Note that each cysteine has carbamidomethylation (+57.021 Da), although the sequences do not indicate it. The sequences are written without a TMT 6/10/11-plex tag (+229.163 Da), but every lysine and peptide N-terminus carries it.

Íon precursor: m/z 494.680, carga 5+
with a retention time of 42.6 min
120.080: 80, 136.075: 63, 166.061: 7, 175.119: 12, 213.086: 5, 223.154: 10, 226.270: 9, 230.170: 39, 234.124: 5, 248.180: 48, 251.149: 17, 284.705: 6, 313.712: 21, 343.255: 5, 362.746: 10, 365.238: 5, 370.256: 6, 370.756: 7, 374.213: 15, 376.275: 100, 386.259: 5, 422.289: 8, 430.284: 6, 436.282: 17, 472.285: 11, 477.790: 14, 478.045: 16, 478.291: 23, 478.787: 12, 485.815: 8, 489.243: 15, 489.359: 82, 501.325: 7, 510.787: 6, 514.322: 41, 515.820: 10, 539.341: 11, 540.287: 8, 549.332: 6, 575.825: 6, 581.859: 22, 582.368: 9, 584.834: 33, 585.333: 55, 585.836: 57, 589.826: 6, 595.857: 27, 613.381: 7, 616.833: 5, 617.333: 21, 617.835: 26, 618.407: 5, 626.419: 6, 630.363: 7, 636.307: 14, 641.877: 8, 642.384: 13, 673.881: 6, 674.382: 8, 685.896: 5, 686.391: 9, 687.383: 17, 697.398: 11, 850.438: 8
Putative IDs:
1. KHFVGYPTNSDFELK - 99%
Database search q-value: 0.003 | Protein's organism: Homo sapiens | Stretches of unproven order: K1-H2, P7-F12
Explained peaks: 120.080 -> immonium F; 136.075 -> immonium Y; 230.170 -> intact tag; 362.746 -> b(2)^2; 376.275 -> y(1); 436.282 -> b(3)^2; 485.815 -> b(4)^2; 489.359 -> y(2); 514.322 -> b(5)^2; 595.857 -> b(6)^2; 618.407 -> y(3); 685.896 -> b(8)-H2O^2; 686.391 -> b(8)-NH3^2

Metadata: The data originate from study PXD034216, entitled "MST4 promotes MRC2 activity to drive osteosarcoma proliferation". In terms of species, the sample is from Homo sapiens. The sample: strain: SaOS-2; material: osteosarcoma cells; tmt mix: MST4 overexpression and empty vector control, three replicates each. Protease for the digest: trypsin. The instrument in this experiment was Orbitrap Fusion; ions were fragmented by HCD.